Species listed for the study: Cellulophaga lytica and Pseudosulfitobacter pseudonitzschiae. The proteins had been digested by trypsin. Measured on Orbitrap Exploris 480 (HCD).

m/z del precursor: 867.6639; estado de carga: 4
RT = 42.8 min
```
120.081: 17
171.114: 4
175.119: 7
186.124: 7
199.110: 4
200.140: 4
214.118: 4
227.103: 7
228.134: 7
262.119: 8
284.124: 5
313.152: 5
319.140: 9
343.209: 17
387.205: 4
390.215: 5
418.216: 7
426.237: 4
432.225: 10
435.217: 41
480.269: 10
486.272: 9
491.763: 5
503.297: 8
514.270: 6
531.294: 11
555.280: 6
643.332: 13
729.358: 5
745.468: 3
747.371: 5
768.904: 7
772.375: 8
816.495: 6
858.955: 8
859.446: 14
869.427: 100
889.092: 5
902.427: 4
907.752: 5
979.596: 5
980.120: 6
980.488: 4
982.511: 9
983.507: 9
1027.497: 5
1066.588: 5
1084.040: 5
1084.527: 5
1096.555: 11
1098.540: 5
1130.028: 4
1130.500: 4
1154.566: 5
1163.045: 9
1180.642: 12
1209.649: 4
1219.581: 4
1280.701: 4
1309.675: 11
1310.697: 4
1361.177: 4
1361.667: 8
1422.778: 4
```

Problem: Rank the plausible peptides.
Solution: IGFNVSEGPEIEDDWHNFTALNLPEYHPAR
Confidence: 99%

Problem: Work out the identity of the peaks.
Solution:
imm(F): 120.081
b2: 171.114
y1: 175.119
internal-NV-CO: 186.124
internal-PE-CO: 199.110
internal-LN-CO: 200.140
internal-NV: 214.118
internal-PE: 227.103
internal-LN: 228.134
internal-FN: 262.119
internal-EGP: 284.124
internal-GFN: 319.140
y3: 343.209
b4: 432.225
y7 2+: 435.217
y4: 480.269
y8 2+: 491.763
a5: 503.297
b5-NH3: 514.270
b5: 531.294
y5: 643.332
b7-H2O: 729.358
b7: 747.371
y6: 772.375
y7: 869.427
y8: 982.511
y8 isotope: 983.507
y9: 1096.555
y19 2+: 1163.045
y10: 1209.649
y20 2+: 1219.581

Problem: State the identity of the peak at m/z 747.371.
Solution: Identity of m/z 747.371: b7 - the first 7 residues (IGFNVSE), charge 1+.